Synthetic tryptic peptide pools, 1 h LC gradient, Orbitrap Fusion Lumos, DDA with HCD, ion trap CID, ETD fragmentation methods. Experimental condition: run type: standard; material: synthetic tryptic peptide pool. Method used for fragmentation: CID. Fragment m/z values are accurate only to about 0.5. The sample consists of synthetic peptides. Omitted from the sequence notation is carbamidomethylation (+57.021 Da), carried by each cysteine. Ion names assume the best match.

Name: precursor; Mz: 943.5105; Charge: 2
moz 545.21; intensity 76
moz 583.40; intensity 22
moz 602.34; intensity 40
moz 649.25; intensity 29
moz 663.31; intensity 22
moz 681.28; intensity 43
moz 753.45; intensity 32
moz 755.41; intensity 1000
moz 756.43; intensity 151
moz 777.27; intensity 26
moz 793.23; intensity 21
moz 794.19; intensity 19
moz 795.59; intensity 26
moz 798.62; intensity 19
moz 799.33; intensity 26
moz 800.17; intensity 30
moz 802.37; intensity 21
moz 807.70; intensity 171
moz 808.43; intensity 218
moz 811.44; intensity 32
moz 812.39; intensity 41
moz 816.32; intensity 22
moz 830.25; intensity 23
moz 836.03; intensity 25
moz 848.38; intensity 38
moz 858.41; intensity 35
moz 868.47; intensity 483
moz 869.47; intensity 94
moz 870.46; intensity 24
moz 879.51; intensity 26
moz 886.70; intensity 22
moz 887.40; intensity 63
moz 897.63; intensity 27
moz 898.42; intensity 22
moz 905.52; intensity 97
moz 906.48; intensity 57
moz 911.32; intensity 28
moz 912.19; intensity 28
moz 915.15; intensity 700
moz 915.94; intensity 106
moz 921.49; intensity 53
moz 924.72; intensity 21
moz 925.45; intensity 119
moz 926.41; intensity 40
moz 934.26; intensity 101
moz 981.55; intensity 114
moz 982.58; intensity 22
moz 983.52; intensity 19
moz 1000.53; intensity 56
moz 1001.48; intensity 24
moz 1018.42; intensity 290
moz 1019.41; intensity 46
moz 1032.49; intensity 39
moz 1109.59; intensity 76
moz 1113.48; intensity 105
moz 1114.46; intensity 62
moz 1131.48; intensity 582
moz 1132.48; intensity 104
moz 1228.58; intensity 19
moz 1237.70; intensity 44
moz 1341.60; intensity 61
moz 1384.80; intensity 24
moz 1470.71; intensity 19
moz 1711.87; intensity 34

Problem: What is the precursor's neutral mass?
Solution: Mass (neutral) 1885.006 Da, computed as (m/z − 1.00728) × 2.

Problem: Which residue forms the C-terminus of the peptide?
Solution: That is arginine (R).

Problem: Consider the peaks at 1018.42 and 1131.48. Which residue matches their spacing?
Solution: Here the gap is 113.06, a match for leucine or isoleucine (L/I) with its residue mass of 113.08.

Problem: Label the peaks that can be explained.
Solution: {"545.21": "y4", "755.41": "y6 +PI", "868.47": "y7 +L", "981.55": "y8 +I", "1109.59": "y9 +Q", "1237.70": "y10 +Q", "1384.80": "y11 +F", "807.70": "y13 2+ +DD", "858.41": "y14 2+ +T", "649.25": "b6", "777.27": "b7 +Q", "905.52": "b8 +Q", "1018.42": "b9 +I", "1131.48": "b10 +L", "1228.58": "b11 +P", "1341.60": "b12 +I", "1470.71": "b13 +E", "1711.87": "b15 +QL", "887.40": "b8-H2O", "1000.53": "b9-H2O", "1113.48": "b10-H2O", "934.26": "p-H2O 2+", "756.43": "y6 M+1", "869.47": "y7 M+1", "906.48": "b8 M+1", "982.58": "y8 M+1", "1019.41": "b9 M+1", "1132.48": "b10 M+1"}

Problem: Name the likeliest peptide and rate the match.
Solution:
* AVTDDFQQILPIEQLR [90%]